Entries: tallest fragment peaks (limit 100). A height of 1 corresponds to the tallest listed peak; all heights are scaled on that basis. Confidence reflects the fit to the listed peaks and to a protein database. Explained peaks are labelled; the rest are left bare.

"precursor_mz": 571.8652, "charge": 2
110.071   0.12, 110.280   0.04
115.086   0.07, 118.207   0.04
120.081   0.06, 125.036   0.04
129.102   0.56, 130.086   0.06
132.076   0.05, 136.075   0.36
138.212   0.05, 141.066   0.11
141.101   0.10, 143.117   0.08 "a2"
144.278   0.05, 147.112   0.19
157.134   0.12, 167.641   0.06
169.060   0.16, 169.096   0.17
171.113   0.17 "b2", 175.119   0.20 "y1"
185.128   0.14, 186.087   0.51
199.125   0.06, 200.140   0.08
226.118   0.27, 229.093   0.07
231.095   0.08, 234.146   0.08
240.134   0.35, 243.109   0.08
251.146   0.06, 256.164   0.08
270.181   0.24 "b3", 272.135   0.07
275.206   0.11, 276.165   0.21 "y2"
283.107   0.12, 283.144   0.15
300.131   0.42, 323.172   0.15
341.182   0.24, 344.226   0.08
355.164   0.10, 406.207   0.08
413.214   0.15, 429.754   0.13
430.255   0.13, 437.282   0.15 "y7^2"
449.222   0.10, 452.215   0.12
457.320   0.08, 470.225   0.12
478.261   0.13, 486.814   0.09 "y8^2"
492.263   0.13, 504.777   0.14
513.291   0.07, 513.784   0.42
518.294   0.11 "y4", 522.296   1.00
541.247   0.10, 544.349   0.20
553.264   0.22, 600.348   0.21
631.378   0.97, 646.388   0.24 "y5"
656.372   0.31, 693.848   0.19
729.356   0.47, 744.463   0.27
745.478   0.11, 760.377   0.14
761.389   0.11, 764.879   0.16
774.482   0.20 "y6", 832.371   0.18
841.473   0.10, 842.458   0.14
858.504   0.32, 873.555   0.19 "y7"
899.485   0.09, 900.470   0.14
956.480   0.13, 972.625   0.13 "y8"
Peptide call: AVVVKKIETR
Posterior probability: 90%
Other candidates: none found
Chemical formula: C51H95N15O14
Error: -2.1 ppm
Matched intensity: 13%
Residues the ladder does not order: A1-V2, I7-E8

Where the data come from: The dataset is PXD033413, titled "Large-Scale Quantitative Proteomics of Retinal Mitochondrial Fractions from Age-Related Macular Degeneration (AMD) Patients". Origin (species): Homo sapiens. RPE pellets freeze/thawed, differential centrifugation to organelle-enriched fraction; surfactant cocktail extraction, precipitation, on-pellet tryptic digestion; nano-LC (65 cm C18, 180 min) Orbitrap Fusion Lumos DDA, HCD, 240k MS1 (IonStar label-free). Recorded for this sample: material: retinal pigment epithelium, organelle-enriched fraction; clinical group: no AMD (Minnesota Grading System stage 1). The digestion used trypsin. MS/MS acquired on Orbitrap Fusion Lumos.